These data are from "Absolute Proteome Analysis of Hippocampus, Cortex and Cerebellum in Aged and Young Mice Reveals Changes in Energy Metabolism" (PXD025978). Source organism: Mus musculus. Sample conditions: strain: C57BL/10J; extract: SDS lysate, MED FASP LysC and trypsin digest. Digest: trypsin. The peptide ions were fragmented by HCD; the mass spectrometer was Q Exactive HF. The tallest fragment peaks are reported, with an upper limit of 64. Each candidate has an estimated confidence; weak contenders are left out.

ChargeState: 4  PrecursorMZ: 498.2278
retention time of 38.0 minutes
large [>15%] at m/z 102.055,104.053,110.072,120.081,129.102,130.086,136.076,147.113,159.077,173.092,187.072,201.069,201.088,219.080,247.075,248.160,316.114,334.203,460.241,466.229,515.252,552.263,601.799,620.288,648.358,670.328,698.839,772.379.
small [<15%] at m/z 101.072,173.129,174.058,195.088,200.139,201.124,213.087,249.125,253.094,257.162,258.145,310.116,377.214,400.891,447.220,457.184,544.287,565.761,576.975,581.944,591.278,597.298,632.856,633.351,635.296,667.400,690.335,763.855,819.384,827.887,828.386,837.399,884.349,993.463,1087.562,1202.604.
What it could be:
#1 MDAEFGHDSGFEVRHQK (confident, 99%)
Modifications: none
Elemental formula: C85H124N26O28S
Theoretical neutral mass: 1988.8799 Da
Matched intensity: 70%
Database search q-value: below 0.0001
From protein: Amyloid-beta precursor protein (App, P12023)
Species: Mus musculus
Neutral mass: 1988.882 Da
Explained peaks: immonium Q 101.072, immonium E 102.055, immonium M 104.053, immonium H 110.072, immonium F 120.081, y1-18 129.102, y1-17 130.086, y1 147.113, internal DA-28 159.077, internal AE-28 173.092, internal DA 187.072, internal GH 195.088, internal AE 201.088, a2 219.080, b2 247.075, internal HD 253.094, y2-18 257.162, y2-17 258.145, internal GHD 310.116, internal DAE 316.114, y5^2 334.203, y11^3 447.220, internal FGHD 457.184, y12^3 466.229, y13^3 515.252, y9^2 544.287, y15^3 581.944, y10^2 601.799, y16^3 620.288, y5 667.400, y11^2 670.328, y12^2 698.839, y13-17^2 763.855, y13^2 772.379, y14-18^2 827.887, y14-17^2 828.386, y9 1087.562